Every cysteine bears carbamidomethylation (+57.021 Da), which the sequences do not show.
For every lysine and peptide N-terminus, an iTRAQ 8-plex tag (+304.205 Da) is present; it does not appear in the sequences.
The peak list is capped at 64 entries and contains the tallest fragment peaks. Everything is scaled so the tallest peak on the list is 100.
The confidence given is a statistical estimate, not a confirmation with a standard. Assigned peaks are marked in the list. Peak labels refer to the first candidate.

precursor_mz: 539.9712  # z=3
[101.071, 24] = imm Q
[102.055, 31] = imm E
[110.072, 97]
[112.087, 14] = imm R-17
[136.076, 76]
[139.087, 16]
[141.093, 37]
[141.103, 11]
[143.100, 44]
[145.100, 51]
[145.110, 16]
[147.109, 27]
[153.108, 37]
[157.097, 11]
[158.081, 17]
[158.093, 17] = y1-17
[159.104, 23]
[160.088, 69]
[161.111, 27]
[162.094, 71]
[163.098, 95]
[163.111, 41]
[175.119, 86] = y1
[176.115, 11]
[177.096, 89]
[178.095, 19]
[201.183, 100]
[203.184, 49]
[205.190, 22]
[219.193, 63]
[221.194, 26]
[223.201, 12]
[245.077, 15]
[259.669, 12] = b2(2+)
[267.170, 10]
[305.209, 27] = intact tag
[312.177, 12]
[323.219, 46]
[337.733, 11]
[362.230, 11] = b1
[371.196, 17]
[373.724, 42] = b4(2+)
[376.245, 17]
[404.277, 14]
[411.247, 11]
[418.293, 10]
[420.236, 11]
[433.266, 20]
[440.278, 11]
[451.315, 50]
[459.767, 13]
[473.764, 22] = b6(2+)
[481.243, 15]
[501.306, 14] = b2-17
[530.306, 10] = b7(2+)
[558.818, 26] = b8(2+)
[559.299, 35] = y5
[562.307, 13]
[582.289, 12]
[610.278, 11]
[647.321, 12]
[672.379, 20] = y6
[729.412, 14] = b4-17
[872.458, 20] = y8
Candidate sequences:
1. GRLDAELGAQQR | 0.99
Mods: only the fixed ones | Formula: C60[13C]7H116N23[15N]O22 | Theoretical neutral mass: 1616.8901 Da | Error: +1.0 ppm | Share of listed intensity explained: 22% | Bond coverage: 7 of 11 | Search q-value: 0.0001 | Measured neutral mass: 1616.892 Da | Stretches of unproven order: L3-D4, A5-E6, A9-Q11

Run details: In terms of species, the sample is from Homo sapiens. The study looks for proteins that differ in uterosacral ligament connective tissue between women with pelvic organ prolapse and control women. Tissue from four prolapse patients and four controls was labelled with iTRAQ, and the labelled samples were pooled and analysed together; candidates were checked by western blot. Experimental condition: material: uterosacral ligament connective tissue. The protease used was trypsin. These spectra were measured on Q Exactive.